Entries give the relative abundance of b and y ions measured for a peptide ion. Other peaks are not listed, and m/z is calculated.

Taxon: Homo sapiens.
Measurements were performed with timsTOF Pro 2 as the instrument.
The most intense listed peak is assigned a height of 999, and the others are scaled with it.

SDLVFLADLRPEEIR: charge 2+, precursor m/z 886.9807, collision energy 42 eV
288.203	999	y2
417.246	381	y3
562.287	454	b5
643.341	726	y5
675.371	454	b6
861.435	908	b8
912.526	218	y7
974.519	182	b9
1130.620	908	b10
1356.716	363	b12
1457.811	182	y12
1485.758	218	b13

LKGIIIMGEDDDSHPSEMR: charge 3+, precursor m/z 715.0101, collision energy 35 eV
299.208	437	b3
306.159	387	y2
412.292	637	b4
479.706	287	y8²⁺
522.234	387	y4
525.376	262	b5
594.733	125	y10²⁺
619.287	999	y5
638.460	287	b6
659.254	724	y11²⁺
687.765	562	y12²⁺
753.285	812	y13²⁺
756.346	137	y6
762.872	400	b14²⁺
809.827	312	y14²⁺
866.369	325	y15²⁺
1374.523	337	y12
1505.563	300	y13

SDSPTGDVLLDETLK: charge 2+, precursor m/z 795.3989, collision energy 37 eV
290.098	999	b3
361.245	279	y3
490.287	627	y4
605.314	593	y5
660.247	534	b7
718.398	128	y6
759.316	593	b8
831.482	511	y7
872.400	232	b9
930.551	267	y8
985.484	604	b10
1045.578	116	y9
1102.599	430	y10
1203.647	383	y11
1300.699	546	y12
1330.601	581	b13

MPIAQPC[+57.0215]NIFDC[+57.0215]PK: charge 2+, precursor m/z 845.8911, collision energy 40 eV
229.101	406	b2
244.166	94	y2
342.185	999	b3
404.196	187	y3
413.222	585	b4
519.223	172	y4
541.280	507	b5
638.333	421	b6
666.292	429	y5
779.376	211	y6
1053.449	94	y8
1150.502	702	y9
1278.561	398	y10
1287.586	250	b11
1349.598	304	y11
1462.682	78	y12

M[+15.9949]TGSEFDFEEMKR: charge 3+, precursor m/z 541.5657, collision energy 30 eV
249.090	367	b2
303.214	676	y2
420.208	602	y6²⁺
434.254	955	y3
477.721	500	y7²⁺
522.186	176	b5
551.255	147	y8²⁺
563.297	999	y4
615.777	661	y9²⁺
659.293	940	y10²⁺
687.803	162	y11²⁺
692.340	911	y5
839.408	411	y6
954.435	455	y7
1101.503	147	y8
1230.546	485	y9

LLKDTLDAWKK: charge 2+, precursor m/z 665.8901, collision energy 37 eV
532.324	839	y4
571.345	357	b5
760.435	945	y6
861.483	464	y7
976.510	731	y8
1104.605	999	y9
1217.689	410	y10